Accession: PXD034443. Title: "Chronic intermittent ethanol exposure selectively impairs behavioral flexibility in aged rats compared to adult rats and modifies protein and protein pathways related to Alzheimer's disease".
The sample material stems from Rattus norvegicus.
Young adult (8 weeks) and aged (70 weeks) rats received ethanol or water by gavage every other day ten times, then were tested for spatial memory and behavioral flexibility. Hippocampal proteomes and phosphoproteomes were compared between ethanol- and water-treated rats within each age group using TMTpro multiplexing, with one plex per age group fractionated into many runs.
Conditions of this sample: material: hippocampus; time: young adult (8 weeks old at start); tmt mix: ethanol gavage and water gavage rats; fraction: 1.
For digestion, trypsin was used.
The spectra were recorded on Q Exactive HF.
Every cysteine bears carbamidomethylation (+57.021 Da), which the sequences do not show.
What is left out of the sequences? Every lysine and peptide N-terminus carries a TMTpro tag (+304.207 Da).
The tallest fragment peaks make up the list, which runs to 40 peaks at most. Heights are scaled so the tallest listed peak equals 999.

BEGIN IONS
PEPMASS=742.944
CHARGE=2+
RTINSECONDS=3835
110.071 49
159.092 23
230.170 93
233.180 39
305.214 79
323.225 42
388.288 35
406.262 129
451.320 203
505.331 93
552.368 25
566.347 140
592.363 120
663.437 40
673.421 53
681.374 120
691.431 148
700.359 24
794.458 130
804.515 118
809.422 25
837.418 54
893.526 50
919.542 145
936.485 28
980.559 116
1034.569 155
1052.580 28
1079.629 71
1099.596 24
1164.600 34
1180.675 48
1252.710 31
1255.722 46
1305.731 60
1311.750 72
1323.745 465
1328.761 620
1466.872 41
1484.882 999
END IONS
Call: TVSVIDDK (99%)
Modified residues: only the fixed ones
Formula: C53[13C]14H115N11[15N]4O21
Share of listed intensity explained: 60%
Backbone bonds with an ion: 7 of 7
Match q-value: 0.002
Protein: ATPase H+ transporting V0 subunit D1 (Atp6v0d1, F7FFW7)
Precursor neutral mass: 1483.873 Da
Peptide ends: one end was not made by the enzyme
Residues whose order the peaks leave open: none
Peaks accounted for:
451.320,y_1
566.347,y_2
681.374,y_3
794.458,y_4
893.526,y_5
980.559,y_6
1079.629,y_7
406.262,b_1
505.331,b_2
592.363,b_3
691.431,b_4
804.515,b_5
919.542,b_6
1034.569,b_7
673.421,b_4-H2O
663.437,a_4
1484.882,p
305.214,whole tag